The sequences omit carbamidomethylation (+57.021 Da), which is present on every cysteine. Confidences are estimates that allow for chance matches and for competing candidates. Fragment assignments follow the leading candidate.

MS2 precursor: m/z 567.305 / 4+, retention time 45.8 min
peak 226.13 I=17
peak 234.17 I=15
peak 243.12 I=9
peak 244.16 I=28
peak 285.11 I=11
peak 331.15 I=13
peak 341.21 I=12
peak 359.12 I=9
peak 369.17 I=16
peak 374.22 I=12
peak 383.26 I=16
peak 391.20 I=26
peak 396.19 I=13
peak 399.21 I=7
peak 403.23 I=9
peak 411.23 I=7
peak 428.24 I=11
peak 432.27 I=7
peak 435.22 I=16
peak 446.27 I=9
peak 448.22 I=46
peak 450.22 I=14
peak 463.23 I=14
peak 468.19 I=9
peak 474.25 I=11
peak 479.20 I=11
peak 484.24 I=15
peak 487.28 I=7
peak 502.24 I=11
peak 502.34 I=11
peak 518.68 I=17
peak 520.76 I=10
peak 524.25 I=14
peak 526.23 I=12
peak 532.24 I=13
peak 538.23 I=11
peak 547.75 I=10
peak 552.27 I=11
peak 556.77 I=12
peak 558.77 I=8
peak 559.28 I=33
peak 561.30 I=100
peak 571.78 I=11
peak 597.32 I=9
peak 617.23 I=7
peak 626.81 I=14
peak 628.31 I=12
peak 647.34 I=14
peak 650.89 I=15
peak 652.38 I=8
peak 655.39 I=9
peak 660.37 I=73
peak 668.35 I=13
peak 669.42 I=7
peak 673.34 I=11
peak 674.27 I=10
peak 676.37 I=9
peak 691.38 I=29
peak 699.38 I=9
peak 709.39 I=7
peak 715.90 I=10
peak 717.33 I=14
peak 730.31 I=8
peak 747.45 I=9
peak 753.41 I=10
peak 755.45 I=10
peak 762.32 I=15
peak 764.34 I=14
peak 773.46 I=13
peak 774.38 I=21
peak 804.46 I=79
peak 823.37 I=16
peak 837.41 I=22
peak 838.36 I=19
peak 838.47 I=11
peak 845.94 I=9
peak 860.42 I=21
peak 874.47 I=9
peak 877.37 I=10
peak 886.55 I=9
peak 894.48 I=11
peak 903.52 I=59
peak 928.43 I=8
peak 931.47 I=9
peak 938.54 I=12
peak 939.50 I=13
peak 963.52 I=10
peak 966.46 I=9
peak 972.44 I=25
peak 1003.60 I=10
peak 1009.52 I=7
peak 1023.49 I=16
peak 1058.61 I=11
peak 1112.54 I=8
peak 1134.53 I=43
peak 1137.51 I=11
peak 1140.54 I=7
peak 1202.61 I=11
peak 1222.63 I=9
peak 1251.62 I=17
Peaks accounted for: 244.16 [y2], 487.28 [y4], 650.89 [y12++], 673.34 [b12-H2O++], 691.38 [y6], 804.46 [y7], 837.41 [b7], 903.52 [y8], 966.46 [b8], 1023.49 [b9], 1137.51 [b10]
Sequence: FLDKFGEEGNLIVIGFKDPK (0.90)
Modifications: none
Formula: C107H164N24O30
Cleavages seen: 9 of 19
Precursor neutral mass: 2265.191 Da

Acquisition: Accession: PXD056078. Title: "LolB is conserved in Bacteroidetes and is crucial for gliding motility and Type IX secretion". This one is from Flavobacterium johnsoniae. Enzymatic digestion was performed using trypsin. The peptides were measured on timsTOF Pro.